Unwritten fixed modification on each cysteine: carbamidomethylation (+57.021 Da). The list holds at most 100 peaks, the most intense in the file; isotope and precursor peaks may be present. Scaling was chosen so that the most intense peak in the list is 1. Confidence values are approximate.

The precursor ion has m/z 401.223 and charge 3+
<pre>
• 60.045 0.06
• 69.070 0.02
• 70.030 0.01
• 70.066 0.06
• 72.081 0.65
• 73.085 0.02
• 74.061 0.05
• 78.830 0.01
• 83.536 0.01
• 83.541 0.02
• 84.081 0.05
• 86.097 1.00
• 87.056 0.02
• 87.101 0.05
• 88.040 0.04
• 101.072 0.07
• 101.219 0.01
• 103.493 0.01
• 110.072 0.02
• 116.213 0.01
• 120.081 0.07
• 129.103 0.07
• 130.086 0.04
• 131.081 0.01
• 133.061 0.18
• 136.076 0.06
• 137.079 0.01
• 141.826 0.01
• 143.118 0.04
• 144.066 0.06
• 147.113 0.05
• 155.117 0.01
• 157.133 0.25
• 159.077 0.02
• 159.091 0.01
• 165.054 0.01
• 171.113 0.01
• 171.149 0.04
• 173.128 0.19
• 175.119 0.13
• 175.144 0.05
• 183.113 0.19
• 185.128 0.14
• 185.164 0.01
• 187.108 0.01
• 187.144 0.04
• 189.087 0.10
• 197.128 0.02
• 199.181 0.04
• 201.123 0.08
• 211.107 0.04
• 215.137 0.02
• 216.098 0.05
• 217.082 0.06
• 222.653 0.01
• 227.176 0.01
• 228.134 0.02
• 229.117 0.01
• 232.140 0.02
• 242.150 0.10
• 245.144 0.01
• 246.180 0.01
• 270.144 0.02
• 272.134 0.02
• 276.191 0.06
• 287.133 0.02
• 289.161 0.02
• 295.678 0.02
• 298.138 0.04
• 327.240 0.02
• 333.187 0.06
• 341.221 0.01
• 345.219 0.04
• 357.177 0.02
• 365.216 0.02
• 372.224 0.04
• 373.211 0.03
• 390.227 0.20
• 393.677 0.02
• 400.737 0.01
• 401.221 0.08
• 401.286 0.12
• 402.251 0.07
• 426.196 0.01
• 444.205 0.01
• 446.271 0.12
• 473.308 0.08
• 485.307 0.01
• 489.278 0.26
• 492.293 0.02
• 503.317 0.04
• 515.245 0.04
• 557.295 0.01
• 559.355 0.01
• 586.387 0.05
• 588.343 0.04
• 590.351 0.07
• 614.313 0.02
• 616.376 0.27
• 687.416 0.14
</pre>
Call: ASQLDVVVTNR (98%)
Mods: none
Theoretical neutral mass: 1200.6463 Da
Matched intensity: 42%
Backbone bonds with an ion: 7 of 10
Precursor neutral mass: 1200.647 Da
Stretches of unproven order: A1-S2, L4-D5, V8-T9
Assignments: 175.119: y1+, 289.161: y2+, 489.278: y4+, 245.144: y4++, 588.343: y5+, 687.416: y6+, 159.077: b2+, 287.133: b3+, 515.245: b5+, 614.313: b6+, 272.134: y2-NH3+, 557.295: y10-NH3++, 131.081: a2+, 401.221: p+++, 357.177: int. QLD, 444.205: int. SQLD, 60.045: imm S, 72.081: imm V, 74.061: imm T, 86.097: imm L/I, 87.056: imm N, 88.040: imm D, 101.072: imm Q, 73.085: imm V M+1, 87.101: imm L/I M+1

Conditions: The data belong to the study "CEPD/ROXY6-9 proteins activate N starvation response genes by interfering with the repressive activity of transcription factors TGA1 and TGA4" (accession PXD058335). The analysed material came from Arabidopsis thaliana. The peptides come from proteins digested with trypsin. Spectra were acquired on Q Exactive HF. Fragments with a clear isotope pattern were recalculated as singly charged ions.